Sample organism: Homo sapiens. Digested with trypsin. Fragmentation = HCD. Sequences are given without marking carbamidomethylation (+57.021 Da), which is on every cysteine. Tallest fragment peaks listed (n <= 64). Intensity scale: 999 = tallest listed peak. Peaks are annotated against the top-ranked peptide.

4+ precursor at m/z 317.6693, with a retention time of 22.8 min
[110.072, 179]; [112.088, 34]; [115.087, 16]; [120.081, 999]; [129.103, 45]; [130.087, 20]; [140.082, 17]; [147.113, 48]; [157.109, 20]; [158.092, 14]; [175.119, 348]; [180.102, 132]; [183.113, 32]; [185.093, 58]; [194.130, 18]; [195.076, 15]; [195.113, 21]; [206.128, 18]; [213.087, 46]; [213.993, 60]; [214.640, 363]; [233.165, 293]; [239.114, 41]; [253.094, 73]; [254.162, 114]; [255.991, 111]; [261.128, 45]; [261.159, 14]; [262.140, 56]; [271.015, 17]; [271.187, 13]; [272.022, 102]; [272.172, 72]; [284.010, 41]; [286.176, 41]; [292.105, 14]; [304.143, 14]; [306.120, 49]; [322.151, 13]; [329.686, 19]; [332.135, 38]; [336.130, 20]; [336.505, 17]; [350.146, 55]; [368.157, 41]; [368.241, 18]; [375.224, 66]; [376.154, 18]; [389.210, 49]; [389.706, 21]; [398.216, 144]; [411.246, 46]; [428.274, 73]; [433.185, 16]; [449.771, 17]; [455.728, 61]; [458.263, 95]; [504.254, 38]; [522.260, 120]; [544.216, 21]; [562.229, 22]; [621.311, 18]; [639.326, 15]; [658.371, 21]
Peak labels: 175.119 y1, 428.274 y3, 214.640 y3^2, 658.371 y5, 329.686 y5^2, 398.216 y6^2, 455.728 y7^2, 504.254 y8^2, 336.505 y8^3, 261.159 b2, 157.109 y1-H2O, 158.092 y1-NH3, 411.246 y3-NH3, 206.128 y3-NH3^2, 389.210 y6-H2O^2, 389.706 y6-NH3^2, 233.165 a2, 185.093 int PD-CO, 213.087 int PD, 239.114 int HT, 253.094 int DH, 254.162 int PR, 350.146 int PDH, 368.157 int HTE, 110.072 immonium H, 112.088 immonium R-NH3, 120.081 immonium F
Best candidate: FLPDHTEPRR
Certainty: 0.99
Lower-ranked matches: none
Modified residues: none; Chemical formula: C56H86N18O16; Error: +0.9 ppm; Share of listed intensity explained: 68%; Bonds covered: 6 of 9; Neutral mass: 1266.648 Da; Stretches of unproven order: F1-L2, T6-E7, P8-R9